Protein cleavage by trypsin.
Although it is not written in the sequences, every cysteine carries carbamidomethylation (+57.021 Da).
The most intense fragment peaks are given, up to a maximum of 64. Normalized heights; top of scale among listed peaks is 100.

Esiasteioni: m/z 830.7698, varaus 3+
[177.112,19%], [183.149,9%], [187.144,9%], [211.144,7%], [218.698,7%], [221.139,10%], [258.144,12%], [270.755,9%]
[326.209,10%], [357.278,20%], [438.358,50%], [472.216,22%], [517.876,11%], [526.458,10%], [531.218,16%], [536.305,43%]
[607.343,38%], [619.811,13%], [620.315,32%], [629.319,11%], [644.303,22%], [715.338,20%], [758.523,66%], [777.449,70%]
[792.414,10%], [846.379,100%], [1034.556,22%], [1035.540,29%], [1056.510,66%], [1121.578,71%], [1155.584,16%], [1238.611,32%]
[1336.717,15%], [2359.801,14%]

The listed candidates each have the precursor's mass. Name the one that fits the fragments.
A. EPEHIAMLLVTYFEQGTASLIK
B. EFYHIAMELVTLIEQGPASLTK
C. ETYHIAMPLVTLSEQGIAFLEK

It's C: ETYHIAMPLVTLSEQGIAFLEK.

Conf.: firm, 99%
Fragment assignments:
183.149  int(PL-CO)
211.144  int(PL)
258.144  y2-H2O
472.216  b8++
531.218  b4
536.305  y4
607.343  y5
619.811  b11-H2O++
644.303  b5
715.338  b6
777.449  y7
846.379  b7
1034.556  y9
1056.510  b9
1121.578  y10
1155.584  b10
1238.611  b11-H2O